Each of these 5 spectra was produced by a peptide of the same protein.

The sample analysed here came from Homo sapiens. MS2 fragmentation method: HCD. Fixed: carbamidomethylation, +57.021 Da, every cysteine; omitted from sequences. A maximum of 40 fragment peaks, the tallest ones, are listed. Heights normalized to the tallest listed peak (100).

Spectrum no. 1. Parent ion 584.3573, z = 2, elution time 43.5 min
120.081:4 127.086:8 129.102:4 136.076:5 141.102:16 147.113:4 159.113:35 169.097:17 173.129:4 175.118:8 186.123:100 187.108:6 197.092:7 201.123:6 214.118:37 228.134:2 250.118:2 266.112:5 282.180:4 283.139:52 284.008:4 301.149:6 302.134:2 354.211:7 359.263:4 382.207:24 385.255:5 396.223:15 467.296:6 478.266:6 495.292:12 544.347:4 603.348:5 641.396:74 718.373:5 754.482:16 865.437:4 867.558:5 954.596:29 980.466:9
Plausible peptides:
1. NVSLLPGQVIK (0.99)
Assignments:
120.081 4 unknown
127.086 8 unknown
129.102 4 y1-H2O
136.076 5 unknown
141.102 16 unknown
147.113 4 y1
159.113 35 internal VS-CO
169.097 17 internal VS-H2O
173.129 4 internal SL-CO
175.118 8 unknown
186.123 100 a2
187.108 6 internal VS
197.092 7 b2-NH3
201.123 6 internal SL
214.118 37 b2
228.134 2 internal QV
250.118 2 unknown
266.112 5 unknown
282.180 4 unknown
283.139 52 b3-H2O
284.008 4 unknown
301.149 6 b3
302.134 2 unknown
354.211 7 unknown
359.263 4 y3
382.207 24 internal PGQV
385.255 5 unknown
396.223 15 b4-H2O
467.296 6 unknown
478.266 6 unknown
495.292 12 internal PGQVI
544.347 4 y5
603.348 5 unknown
641.396 74 y6
718.373 5 unknown
754.482 16 y7
865.437 4 unknown
867.558 5 y8
954.596 29 y9
980.466 9 unknown

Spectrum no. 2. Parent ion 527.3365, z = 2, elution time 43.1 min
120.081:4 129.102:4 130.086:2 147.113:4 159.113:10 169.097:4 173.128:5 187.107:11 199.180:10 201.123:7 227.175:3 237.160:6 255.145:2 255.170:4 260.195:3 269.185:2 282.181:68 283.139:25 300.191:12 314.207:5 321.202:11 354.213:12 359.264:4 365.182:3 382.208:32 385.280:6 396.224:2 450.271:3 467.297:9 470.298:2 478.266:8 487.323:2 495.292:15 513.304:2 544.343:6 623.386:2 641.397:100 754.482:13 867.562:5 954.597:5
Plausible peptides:
1. VSLLPGQVIK (0.99)
Assignments:
120.081 4 unknown
129.102 4 y1-H2O
130.086 2 y1-NH3
147.113 4 y1
159.113 10 a2
169.097 4 b2-H2O
173.128 5 internal SL-CO
187.107 11 b2
199.180 10 internal LL-CO
201.123 7 internal SL
227.175 3 internal LL
237.160 6 unknown
255.145 2 unknown
255.170 4 unknown
260.195 3 y2
269.185 2 unknown
282.181 68 b3-H2O
283.139 25 internal PGQ
300.191 12 b3
314.207 5 internal SLL
321.202 11 y6++
354.213 12 unknown
359.264 4 y3
365.182 3 unknown
382.208 32 internal PGQV
385.280 6 unknown
396.224 2 internal LPGQ
450.271 3 unknown
467.297 9 unknown
470.298 2 y4-NH3
478.266 8 unknown
487.323 2 y4
495.292 15 internal PGQVI
513.304 2 unknown
544.343 6 y5
623.386 2 unknown
641.397 100 y6
754.482 13 y7
867.562 5 y8
954.597 5 y9

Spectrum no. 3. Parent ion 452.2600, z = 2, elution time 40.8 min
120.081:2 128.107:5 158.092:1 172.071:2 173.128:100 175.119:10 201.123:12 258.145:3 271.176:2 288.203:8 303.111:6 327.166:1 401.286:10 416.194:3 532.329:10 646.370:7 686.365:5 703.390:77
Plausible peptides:
1. SLGNMILR (0.90)
Assignments:
120.081 2 unknown
128.107 5 unknown
158.092 1 y1-NH3
172.071 2 internal GN
173.128 100 a2
175.119 10 y1
201.123 12 b2
258.145 3 b3
271.176 2 y2-NH3
288.203 8 y2
303.111 6 internal GNM
327.166 1 unknown
401.286 10 y3
416.194 3 internal LGNM
532.329 10 y4
646.370 7 y5
686.365 5 y6-NH3
703.390 77 y6

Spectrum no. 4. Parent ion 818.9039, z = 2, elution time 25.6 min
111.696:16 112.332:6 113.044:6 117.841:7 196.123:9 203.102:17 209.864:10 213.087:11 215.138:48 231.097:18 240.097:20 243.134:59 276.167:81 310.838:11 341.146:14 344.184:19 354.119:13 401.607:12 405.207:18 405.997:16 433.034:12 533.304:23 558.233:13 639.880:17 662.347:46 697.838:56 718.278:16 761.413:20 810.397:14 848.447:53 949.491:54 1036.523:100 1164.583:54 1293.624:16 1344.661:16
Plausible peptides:
1. IETEQSTSVEKEKE (0.90)
Assignments:
111.696 16 unknown
112.332 6 unknown
113.044 6 unknown
117.841 7 unknown
196.123 9 unknown
203.102 17 unknown
209.864 10 unknown
213.087 11 internal ET-H2O
215.138 48 a2
231.097 18 internal ET
240.097 20 unknown
243.134 59 b2
276.167 81 unknown
310.838 11 unknown
341.146 14 unknown
344.184 19 b3
354.119 13 unknown
401.607 12 unknown
405.207 18 y3
405.997 16 unknown
433.034 12 unknown
533.304 23 y4
558.233 13 unknown
639.880 17 unknown
662.347 46 y5
697.838 56 y12++
718.278 16 unknown
761.413 20 y6
810.397 14 precursor-NH3++
848.447 53 y7
949.491 54 y8
1036.523 100 y9
1164.583 54 y10
1293.624 16 y11
1344.661 16 unknown

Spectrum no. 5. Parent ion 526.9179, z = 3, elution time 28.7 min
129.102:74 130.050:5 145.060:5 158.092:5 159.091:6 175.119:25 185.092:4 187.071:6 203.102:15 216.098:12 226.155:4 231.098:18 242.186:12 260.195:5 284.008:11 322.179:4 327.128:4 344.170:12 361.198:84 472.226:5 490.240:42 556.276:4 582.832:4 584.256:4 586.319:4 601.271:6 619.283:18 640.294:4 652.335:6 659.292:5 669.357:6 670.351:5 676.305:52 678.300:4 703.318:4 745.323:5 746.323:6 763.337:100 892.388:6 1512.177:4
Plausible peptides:
1. LKTENTESGEEWR (0.98)
Assignments:
129.102 74 unknown
130.050 5 unknown
145.060 5 internal SG
158.092 5 y1-NH3
159.091 6 Imm-W
175.119 25 y1
185.092 4 unknown
187.071 6 internal GE
203.102 15 internal TE-CO
216.098 12 internal NT
226.155 4 unknown
231.098 18 internal TE
242.186 12 b2
260.195 5 unknown
284.008 11 unknown
322.179 4 unknown
327.128 4 unknown
344.170 12 y2-NH3
361.198 84 y2
472.226 5 y3-H2O
490.240 42 y3
556.276 4 unknown
582.832 4 unknown
584.256 4 unknown
586.319 4 b5
601.271 6 y4-H2O
619.283 18 y4
640.294 4 unknown
652.335 6 unknown
659.292 5 unknown
669.357 6 b6-H2O
670.351 5 unknown
676.305 52 y5
678.300 4 unknown
703.318 4 unknown
745.323 5 y6-H2O
746.323 6 unknown
763.337 100 y6
892.388 6 unknown
1512.177 4 unknown

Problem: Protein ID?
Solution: Signal-transducing adaptor protein 1 (STAP1, Q9ULZ2).

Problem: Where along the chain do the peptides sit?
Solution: LKTENTESGEEWR (101-113), NVSLLPGQVIK (127-137), VSLLPGQVIK (128-137), IETEQSTSVEKEKE (150-163), SLGNMILR (196-203).

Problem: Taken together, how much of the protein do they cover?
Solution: The sequence coverage is 46 of 295 residues, equal to 16%.